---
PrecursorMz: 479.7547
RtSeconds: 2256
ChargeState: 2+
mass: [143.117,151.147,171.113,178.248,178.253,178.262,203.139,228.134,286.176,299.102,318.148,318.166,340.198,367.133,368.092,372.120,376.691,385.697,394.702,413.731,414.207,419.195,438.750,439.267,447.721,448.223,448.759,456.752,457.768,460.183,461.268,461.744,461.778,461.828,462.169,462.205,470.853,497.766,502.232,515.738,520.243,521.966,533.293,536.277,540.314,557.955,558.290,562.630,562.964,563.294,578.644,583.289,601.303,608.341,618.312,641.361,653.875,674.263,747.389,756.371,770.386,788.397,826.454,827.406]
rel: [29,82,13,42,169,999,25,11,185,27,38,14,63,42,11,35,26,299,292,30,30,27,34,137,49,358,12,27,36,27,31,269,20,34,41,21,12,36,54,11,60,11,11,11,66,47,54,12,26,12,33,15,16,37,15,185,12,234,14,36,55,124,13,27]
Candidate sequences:
1) GLM(ox)TTVHAI	high, 99%
Formula: C41H71N11O13S
Theoretical neutral mass: 957.4954 Da
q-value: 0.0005
Precursor neutral mass: 957.495 Da
Residues whose order the peaks leave open: G1-L2
Fragment matches:
ion	m/z
y2	203.139
y3	340.198
y4	439.267
y5	540.314
y6	641.361
y7	788.397
y7²⁺	394.702
b2	171.113
b3	318.148
b4	419.195
b5	520.243
b7	756.371
b8	827.406
b8²⁺	414.207
y7-H2O	770.386
y7-H2O²⁺	385.697
b5-H2O	502.232
b6-H2O	601.303
a2	143.117

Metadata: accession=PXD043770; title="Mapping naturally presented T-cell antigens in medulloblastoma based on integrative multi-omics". The sample originates from Homo sapiens. Conditions of this sample: material: brain tumor tissue; clinical group: medulloblastoma; extract: HLA class I immunoprecipitation (W6/32). Digestion: none; peptides measured without protease treatment. Instrument: Orbitrap Fusion Lumos (fragmentation by CID).